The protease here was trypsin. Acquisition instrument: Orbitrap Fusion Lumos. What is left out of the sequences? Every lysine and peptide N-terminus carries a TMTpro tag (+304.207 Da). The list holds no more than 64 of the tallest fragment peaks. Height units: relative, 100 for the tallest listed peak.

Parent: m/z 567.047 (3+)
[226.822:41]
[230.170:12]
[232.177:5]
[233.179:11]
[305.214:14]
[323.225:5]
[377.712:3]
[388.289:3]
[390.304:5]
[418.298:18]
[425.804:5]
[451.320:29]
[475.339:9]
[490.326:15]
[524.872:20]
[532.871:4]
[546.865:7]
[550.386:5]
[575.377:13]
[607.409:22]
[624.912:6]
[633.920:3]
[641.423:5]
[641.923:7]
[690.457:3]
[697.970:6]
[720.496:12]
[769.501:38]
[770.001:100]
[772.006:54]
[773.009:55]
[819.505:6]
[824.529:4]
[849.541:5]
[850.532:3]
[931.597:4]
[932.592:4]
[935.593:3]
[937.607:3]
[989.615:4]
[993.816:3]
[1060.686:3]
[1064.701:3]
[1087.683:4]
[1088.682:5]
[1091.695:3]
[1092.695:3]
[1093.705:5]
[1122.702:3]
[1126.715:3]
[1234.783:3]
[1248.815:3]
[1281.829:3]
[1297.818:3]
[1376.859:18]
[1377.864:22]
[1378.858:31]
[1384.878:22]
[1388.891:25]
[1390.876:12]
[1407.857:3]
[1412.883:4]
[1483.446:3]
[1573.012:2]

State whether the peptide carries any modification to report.
No reportable modification.

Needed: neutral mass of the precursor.
1698.119 Da, from (m/z − 1.00728) × 3.

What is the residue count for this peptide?
7 amino acid residues.

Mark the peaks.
{"y1 +K": 451.320, "y2 +V": 550.386, "y3 +G": 607.409, "y4 +L": 720.496, "y5 +E": 849.541, "y6 +K": 1281.829, "y6++": 641.423, "b1 +L": 418.298, "b2++ +K": 425.804, "b3++ +E": 490.326, "b4++ +L": 546.865, "b5++ +G": 575.377, "b6 +V": 1248.815, "b6++": 624.912, "a1": 390.304, "tag ion": 305.214, "y6++ 13C": 641.923}

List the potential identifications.
LKELGVK - very high, 99%

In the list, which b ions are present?
b1, b2, b3, b4, b5 and b6.

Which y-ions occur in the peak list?
y1, y2, y3, y4, y5 and y6.